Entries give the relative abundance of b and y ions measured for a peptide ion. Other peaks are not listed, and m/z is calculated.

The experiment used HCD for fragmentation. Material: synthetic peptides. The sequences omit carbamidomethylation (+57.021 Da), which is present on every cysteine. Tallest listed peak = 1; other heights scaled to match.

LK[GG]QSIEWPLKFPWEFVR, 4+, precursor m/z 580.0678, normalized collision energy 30
[
{175.119, 0.040} "y1"
{274.187, 0.020} "y2"
{286.164, 0.010} "b4^2+"
{356.229, 0.040} "b2"
{407.227, 0.010} "b6^2+"
{417.219, 0.030} "y6^2+"
{421.256, 0.120} "y3"
{440.248, 0.300} "y10^3+"
{484.288, 0.050} "b3"
{490.753, 0.030} "y7^2+"
{500.267, 0.040} "b7^2+"
{502.275, 0.020} "y11^3+"
{550.298, 0.150} "y4"
{554.801, 0.150} "y8^2+"
{571.320, 0.150} "b4"
{611.343, 0.080} "y9^2+"
{659.869, 1.000} "y10^2+"
{684.404, 0.150} "b5"
{735.393, 0.020} "y16^3+"
{736.378, 0.050} "y5"
{742.917, 0.030} "b11^2+"
{752.909, 0.270} "y11^2+"
{813.446, 0.400} "b6"
{817.430, 0.090} "y12^2+"
{833.430, 0.540} "y6"
{980.499, 0.300} "y7"
{981.517, 0.200} "y15^2+"
{999.526, 0.050} "b7"
{1108.594, 0.100} "y8"
{1221.678, 0.020} "y9"
{1318.731, 0.010} "y10"
]

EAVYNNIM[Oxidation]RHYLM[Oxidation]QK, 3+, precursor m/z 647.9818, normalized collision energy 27
[
{147.113, 0.061} "y1"
{201.087, 0.364} "b2"
{300.155, 0.091} "b3"
{535.291, 0.030} "y4"
{626.320, 0.091} "y9^2+"
{683.342, 0.121} "y10^2+"
{698.354, 0.030} "y5"
{740.363, 0.333} "y11^2+"
{821.895, 1.000} "y12^2+"
{871.429, 0.515} "y13^2+"
{906.948, 0.061} "y14^2+"
]

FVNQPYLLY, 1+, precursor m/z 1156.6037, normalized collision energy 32
[
{182.081, 0.050} "y1"
{247.144, 1.000} "b2"
{295.165, 0.200} "y2"
{361.187, 0.940} "b3"
{408.249, 0.100} "y3"
{489.246, 0.810} "b4"
{586.298, 0.180} "b5"
{668.365, 0.590} "y5"
{749.362, 0.220} "b6"
{796.424, 0.020} "y6"
{862.446, 0.230} "b7"
{975.530, 0.070} "b8"
]

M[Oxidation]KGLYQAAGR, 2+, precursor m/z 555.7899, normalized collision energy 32
[
{175.119, 0.030} "y1"
{232.140, 0.040} "y2"
{276.138, 0.190} "b2"
{303.178, 0.060} "y3"
{333.159, 0.090} "b3"
{374.215, 0.120} "y4"
{446.243, 0.050} "b4"
{482.272, 0.130} "y9^2+"
{502.273, 0.190} "y5"
{609.307, 0.020} "b5"
{665.337, 0.430} "y6"
{778.421, 0.190} "y7"
{835.442, 1.000} "y8"
{963.537, 0.070} "y9"
]

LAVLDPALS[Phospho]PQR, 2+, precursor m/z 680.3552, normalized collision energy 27
[
{175.119, 0.030} "y1"
{185.128, 0.350} "b2"
{284.197, 0.500} "b3"
{397.281, 0.090} "b4"
{400.230, 0.130} "y3"
{424.705, 0.190} "y7^2+"
{482.218, 0.060} "y8^2+"
{512.308, 0.250} "b5"
{538.760, 0.020} "y9^2+"
{567.229, 0.080} "y4"
{588.295, 0.070} "y10^2+"
{609.361, 0.010} "b6"
{623.813, 0.030} "y11^2+"
{751.350, 0.040} "y6"
{793.482, 0.030} "b8"
{848.403, 1.000} "y7"
{963.430, 0.420} "y8"
{1076.514, 0.310} "y9"
{1175.582, 0.070} "y10"
{1246.619, 0.020} "y11"
]

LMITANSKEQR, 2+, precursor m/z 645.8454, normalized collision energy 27
[
{175.119, 0.070} "y1"
{245.132, 0.860} "b2"
{303.178, 0.280} "y2"
{358.216, 0.130} "b3"
{381.199, 0.030} "y6^2+"
{416.717, 0.060} "y7^2+"
{432.220, 0.100} "y3"
{459.264, 0.100} "b4"
{467.241, 0.450} "y8^2+"
{523.783, 1.000} "y9^2+"
{530.301, 0.050} "b5"
{560.315, 0.050} "y4"
{589.303, 0.450} "y10^2+"
{644.344, 0.020} "b6"
{647.347, 0.180} "y5"
{731.376, 0.020} "b7"
{761.390, 0.450} "y6"
{832.427, 0.490} "y7"
{933.475, 0.980} "y8"
{988.513, 0.130} "b9"
{1046.559, 0.600} "y9"
{1116.572, 0.030} "b10"
{1177.599, 0.030} "y10"
]

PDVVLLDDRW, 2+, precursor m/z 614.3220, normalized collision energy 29
[
{213.087, 0.830} "b2"
{312.155, 0.920} "b3"
{361.198, 0.110} "y2"
{411.224, 0.370} "b4"
{476.225, 0.260} "y3"
{512.277, 0.040} "b9^2+"
{524.308, 0.170} "b5"
{591.252, 0.280} "y4"
{704.336, 0.600} "y5"
{817.420, 1.000} "y6"
{916.489, 0.540} "y7"
{1015.557, 0.430} "y8"
{1130.584, 0.240} "y9"
]

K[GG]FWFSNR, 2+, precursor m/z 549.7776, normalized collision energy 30
[
{175.119, 0.040} "y1"
{289.162, 0.040} "y2"
{376.194, 0.180} "y3"
{390.214, 0.140} "b2"
{523.262, 0.380} "y4"
{576.293, 0.140} "b3"
{709.342, 1.000} "y5"
{723.361, 0.040} "b4"
{856.410, 0.340} "y6"
]

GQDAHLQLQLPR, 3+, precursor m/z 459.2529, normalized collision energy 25
[
{175.119, 0.060} "y1"
{186.087, 0.220} "b2"
{257.161, 0.030} "y4^2+"
{272.172, 0.220} "y2"
{301.114, 0.020} "b3"
{311.651, 0.020} "b6^2+"
{385.256, 0.260} "y3"
{432.222, 0.030} "b8^2+"
{502.804, 0.250} "y8^2+"
{513.314, 0.300} "y4"
{538.322, 0.140} "y9^2+"
{595.836, 1.000} "y10^2+"
{626.398, 0.200} "y5"
{750.353, 0.090} "b7"
{754.457, 0.130} "y6"
{863.437, 0.030} "b8"
{867.541, 0.160} "y7"
]

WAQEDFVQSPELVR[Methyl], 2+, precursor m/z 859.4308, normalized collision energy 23
[
{189.135, 0.120} "y1"
{258.124, 0.060} "b2"
{288.203, 0.040} "y2"
{386.182, 0.150} "b3"
{401.287, 0.020} "y3"
{515.225, 0.140} "b4"
{627.382, 0.460} "y5"
{630.252, 0.180} "b5"
{714.414, 0.690} "y6"
{730.873, 0.490} "y12^2+"
{766.391, 0.100} "y13^2+"
{777.320, 0.180} "b6"
{842.473, 1.000} "y7"
{876.389, 0.290} "b7"
{941.541, 0.510} "y8"
{1004.447, 0.210} "b8"
{1088.610, 0.330} "y9"
{1091.479, 0.140} "b9"
{1203.637, 0.340} "y10"
{1332.679, 0.300} "y11"
{1460.738, 0.060} "y12"
{1529.727, 0.030} "b13"
]

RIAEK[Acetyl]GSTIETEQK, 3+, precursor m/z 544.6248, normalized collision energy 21
[
{147.113, 0.090} "y1"
{275.171, 0.080} "y2"
{320.692, 0.300} "b5^2+"
{341.230, 0.070} "b3"
{349.203, 0.480} "b6^2+"
{374.198, 0.200} "y6^2+"
{392.719, 0.280} "b7^2+"
{404.214, 0.030} "y3"
{424.722, 0.160} "y7^2+"
{443.243, 0.090} "b8^2+"
{468.238, 0.100} "y8^2+"
{470.272, 0.090} "b4"
{496.748, 0.030} "y9^2+"
{499.785, 0.080} "b9^2+"
{505.262, 0.300} "y4"
{564.306, 0.150} "b10^2+"
{581.801, 0.100} "y10^2+"
{614.830, 0.060} "b11^2+"
{634.304, 1.000} "y5"
{640.378, 0.150} "b5"
{679.352, 0.050} "b12^2+"
{697.399, 0.530} "b6"
{743.381, 0.020} "b13^2+"
{747.388, 0.570} "y6"
{784.431, 0.190} "b7"
{848.436, 0.380} "y7"
{885.479, 0.380} "b8"
{935.468, 0.150} "y8"
{992.490, 0.200} "y9"
{998.563, 0.060} "b9"
{1127.605, 0.020} "b10"
]

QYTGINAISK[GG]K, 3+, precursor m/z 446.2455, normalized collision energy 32
[
{147.113, 0.050} "y1"
{292.129, 0.060} "b2"
{295.187, 0.020} "y4^2+"
{389.251, 0.160} "y2"
{393.177, 0.030} "b3"
{450.198, 0.150} "b4"
{476.283, 1.000} "y3"
{563.282, 0.090} "b5"
{589.367, 0.330} "y4"
{660.404, 0.170} "y5"
{677.325, 0.090} "b6"
{748.362, 0.040} "b7"
{774.447, 0.100} "y6"
]

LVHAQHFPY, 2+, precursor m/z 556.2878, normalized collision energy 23
[
{213.160, 0.040} "b2"
{279.134, 1.000} "y2"
{343.690, 0.020} "b6^2+"
{350.219, 0.110} "b3"
{417.224, 0.130} "b7^2+"
{421.256, 0.040} "b4"
{426.202, 0.120} "y3"
{450.212, 0.630} "y7^2+"
{465.751, 0.100} "b8^2+"
{499.746, 0.070} "y8^2+"
{549.314, 0.050} "b5"
{563.261, 0.030} "y4"
{686.373, 0.170} "b6"
{691.320, 0.020} "y5"
{762.357, 0.100} "y6"
{833.442, 0.770} "b7"
{899.416, 0.120} "y7"
]

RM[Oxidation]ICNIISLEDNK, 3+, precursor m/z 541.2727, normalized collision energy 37
[
{147.113, 0.390} "y1"
{261.156, 0.510} "y2"
{289.133, 0.080} "b4^2+"
{346.154, 0.040} "b5^2+"
{376.183, 0.280} "y3"
{402.696, 0.090} "b6^2+"
{417.228, 0.510} "b3"
{505.225, 0.230} "y4"
{577.258, 0.240} "b4"
{618.309, 0.120} "y5"
{691.301, 1.000} "b5"
{705.341, 0.750} "y6"
{804.385, 0.320} "b6"
{818.425, 0.320} "y7"
]